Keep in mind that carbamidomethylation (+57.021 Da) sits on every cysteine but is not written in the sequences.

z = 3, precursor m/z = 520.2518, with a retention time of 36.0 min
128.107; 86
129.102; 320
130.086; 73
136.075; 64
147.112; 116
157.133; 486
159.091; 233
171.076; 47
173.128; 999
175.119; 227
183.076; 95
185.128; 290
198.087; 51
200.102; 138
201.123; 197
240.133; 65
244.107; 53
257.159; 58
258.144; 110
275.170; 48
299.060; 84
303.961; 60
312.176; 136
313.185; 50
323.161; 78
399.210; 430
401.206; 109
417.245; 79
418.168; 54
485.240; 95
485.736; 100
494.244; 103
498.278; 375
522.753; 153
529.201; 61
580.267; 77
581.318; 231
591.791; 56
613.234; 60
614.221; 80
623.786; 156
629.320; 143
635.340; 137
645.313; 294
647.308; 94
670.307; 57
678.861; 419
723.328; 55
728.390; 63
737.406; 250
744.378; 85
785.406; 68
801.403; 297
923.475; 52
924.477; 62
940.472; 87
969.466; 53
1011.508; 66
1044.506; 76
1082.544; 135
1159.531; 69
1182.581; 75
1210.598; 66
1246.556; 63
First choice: LAQSN(deam)GWGVM(ox)VSHR [0.99]
Formula: C66H103N21O21S; Monoisotopic mass: 1557.7358 Da; Explained intensity: 52%; Bonds covered: 13 of 13; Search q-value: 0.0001; Precursor neutral mass: 1557.734 Da
Peak assignments:
a2 157.13
immonium W 159.09
y1 175.12
b2 185.13
internal-AQ 200.10
internal-GW 244.11
y2 312.18
b3 313.19
y5++ 323.16
y3 399.21
y7++ 401.21
y8-H2O++ 485.24
y8-NH3++ 485.74
y8++ 494.24
y4 498.28
y9++ 522.75
y10++ 580.27
y5-CH4SO 581.32
y11++ 623.79
y5 645.31
y13++ 723.33
y7-CH4SO 737.41
y6 744.38
y7 801.40
y8-H2O 969.47
y9 1044.51
y10 1159.53
y11 1246.56

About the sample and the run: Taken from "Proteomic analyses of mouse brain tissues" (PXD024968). Sample origin: Mus musculus. Proteins were proteolysed with trypsin. Instrument: Q Exactive HF (fragmentation by HCD).